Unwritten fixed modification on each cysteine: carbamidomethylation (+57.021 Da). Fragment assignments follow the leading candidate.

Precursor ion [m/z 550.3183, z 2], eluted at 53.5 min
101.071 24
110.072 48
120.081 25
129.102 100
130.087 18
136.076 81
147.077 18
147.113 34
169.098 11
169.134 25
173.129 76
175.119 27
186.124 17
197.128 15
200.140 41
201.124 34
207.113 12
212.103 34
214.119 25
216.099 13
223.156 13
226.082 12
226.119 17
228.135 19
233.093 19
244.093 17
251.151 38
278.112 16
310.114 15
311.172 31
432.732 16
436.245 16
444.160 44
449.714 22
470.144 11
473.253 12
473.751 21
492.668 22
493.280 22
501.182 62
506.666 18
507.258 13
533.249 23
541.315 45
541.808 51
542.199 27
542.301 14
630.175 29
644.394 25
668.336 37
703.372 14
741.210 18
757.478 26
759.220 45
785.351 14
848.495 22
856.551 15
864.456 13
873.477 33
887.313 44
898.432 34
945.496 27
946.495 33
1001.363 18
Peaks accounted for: y(1) at 147.113 | y(5) at 644.394 | y(6) at 757.478 | y(7) at 856.551 | b(2) at 244.093 | y(1)-H2O at 129.102 | y(1)-NH3 at 130.087 | b(2)-H2O at 226.082 | a(1) at 101.071 | a(2) at 216.099 | precursor-H2O²⁺ at 541.315 | precursor-NH3²⁺ at 541.808
Best match: QDVLMRPLK
Certainty: 99%
Modifications: none; Intensity explained: 22%; Measured neutral mass: 1098.622 Da; Residues whose order the peaks leave open: Q1-D2, M5-L8

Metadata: Source species: Mus musculus. Peptides were generated by digestion with trypsin. Instrument: Q Exactive HF-X (fragmentation by HCD).